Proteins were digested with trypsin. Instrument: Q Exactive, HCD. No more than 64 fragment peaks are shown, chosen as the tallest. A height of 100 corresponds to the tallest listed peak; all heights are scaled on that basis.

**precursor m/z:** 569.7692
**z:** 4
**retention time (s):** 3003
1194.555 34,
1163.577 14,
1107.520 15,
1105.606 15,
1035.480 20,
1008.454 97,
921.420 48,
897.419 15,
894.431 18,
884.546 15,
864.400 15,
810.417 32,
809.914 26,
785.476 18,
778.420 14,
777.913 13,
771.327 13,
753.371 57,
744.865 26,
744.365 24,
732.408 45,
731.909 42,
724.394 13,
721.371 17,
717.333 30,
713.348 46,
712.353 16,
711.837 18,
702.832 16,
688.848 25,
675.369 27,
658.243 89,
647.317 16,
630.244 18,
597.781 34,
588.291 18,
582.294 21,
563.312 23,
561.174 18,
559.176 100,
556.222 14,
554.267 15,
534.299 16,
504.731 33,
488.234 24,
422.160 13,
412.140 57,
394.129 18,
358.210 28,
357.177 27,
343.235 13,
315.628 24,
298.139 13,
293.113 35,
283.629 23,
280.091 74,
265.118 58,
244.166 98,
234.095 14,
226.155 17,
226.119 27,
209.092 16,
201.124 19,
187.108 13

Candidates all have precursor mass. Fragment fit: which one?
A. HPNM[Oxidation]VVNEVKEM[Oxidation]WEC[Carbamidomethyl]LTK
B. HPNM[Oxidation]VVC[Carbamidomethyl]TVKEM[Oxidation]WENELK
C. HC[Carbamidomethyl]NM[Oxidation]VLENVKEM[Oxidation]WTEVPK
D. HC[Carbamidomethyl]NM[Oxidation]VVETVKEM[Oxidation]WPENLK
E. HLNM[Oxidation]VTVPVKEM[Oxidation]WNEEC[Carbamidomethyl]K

HC[Carbamidomethyl]NM[Oxidation]VLENVKEM[Oxidation]WTEVPK, listed as C. The b and y ion matches total 2 for A, 2 for B, 13 for C, 5 for D and 1 for E.

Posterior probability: 99%
Matched peaks: y2-H2O = 226.16; y2 = 244.17; b4++ = 280.09; y3 = 343.24; int. LEN = 357.18; b3-H2O = 394.13; b3 = 412.14; b4 = 559.18; y9++ = 582.29; b5 = 658.24; y11++ = 688.85; y12-CH4SO++ = 721.37; y12-H2O++ = 744.37; y12-H2O++ 13C = 744.87; y12++ = 753.37; b6 = 771.33; y13-CH4SO++ = 777.91; y13-CH4SO++ 13C = 778.42; y13++ = 809.91; y13++ 13C = 810.42; y8 = 1035.48; y9 = 1163.58